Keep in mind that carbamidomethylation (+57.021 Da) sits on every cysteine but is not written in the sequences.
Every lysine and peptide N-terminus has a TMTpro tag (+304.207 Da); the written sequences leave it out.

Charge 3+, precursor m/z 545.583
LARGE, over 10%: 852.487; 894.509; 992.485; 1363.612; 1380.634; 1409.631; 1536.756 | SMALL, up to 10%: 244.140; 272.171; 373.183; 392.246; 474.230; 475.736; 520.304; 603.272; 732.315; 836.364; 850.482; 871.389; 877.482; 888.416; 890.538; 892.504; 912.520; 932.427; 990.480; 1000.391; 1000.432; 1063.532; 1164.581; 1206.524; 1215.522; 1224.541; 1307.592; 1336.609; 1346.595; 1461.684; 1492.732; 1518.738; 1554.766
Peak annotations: 392.246 b1, 520.304 b2, 1063.532 b6, 1164.581 b7, 244.140 y2-98, 373.183 y3-98, 474.230 y4-98, 603.272 y5-98, 732.315 y6-98, 888.416 y7-98
Peptide matches:
1. SQEREETES(ph)R	90%
Mods: phosphorylation on S9; Monoisotopic mass: 1633.7269 Da; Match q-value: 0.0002; Source protein: AT-rich interactive domain-containing protein 4A (Arid4a, F8VPQ2); Location: 552-561; Neutral mass: 1633.727 Da

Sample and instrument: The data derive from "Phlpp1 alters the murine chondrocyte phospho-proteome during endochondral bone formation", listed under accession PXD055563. Sample: Mus musculus. Sample conditions: material: chondrocytes; extract: phosphopeptide enriched (Fe-NTA); fraction: 11. Proteins were cut into peptides with trypsin. The instrument in this experiment was Orbitrap Fusion Lumos.